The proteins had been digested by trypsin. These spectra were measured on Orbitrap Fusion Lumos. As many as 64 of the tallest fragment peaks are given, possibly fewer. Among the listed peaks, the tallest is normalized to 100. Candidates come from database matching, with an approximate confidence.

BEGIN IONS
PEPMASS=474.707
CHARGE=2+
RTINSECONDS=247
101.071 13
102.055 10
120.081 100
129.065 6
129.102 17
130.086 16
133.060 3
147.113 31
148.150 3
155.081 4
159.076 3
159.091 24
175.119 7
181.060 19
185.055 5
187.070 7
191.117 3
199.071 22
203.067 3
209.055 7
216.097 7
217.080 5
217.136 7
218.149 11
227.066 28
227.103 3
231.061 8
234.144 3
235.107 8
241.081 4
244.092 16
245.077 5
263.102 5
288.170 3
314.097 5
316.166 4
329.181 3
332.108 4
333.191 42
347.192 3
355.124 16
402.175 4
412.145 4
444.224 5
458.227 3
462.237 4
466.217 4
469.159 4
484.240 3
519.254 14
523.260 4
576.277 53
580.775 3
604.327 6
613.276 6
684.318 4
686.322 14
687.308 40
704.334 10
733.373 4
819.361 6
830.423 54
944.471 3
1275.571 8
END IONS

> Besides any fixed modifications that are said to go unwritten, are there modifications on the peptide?
No modifications to list.

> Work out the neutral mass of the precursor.
Mass (neutral) 947.399 Da, computed as (m/z − 1.00728) × 2.

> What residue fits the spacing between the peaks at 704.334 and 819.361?
A residue mass of 115.027, that of aspartate (D), matches the observed gap of 115.027.

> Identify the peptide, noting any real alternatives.
EDQGGEWK (99%)

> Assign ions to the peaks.
m/z 576.277: y5
m/z 333.191: y2
m/z 687.308: y6-17
m/z 147.113: y1
m/z 227.066: b2-18
m/z 159.091: Imm-W
m/z 129.102: y1-18
m/z 244.092: int(DQ)
m/z 355.124: b3-18
m/z 130.086: y1-17
m/z 519.254: y4
m/z 686.322: y6-18
m/z 101.071: Imm-Q
m/z 102.055: a1
m/z 704.334: y6
m/z 216.097: int(DQ-28)
m/z 187.070: int(GE)
m/z 819.361: y7
m/z 444.224: y3-18
m/z 217.080: a2
m/z 245.077: b2
m/z 316.166: y2-17
m/z 462.237: y3
m/z 412.145: b4-18
m/z 159.076: int(GE-28)
Probably mixed in: FDDTNPEKEEAK/3 at m/z 474.88, with y2 218.149, b2 263.102, y3 347.192, y5 604.327, y6 733.373, y7 830.423, y8 944.471, y11 1275.571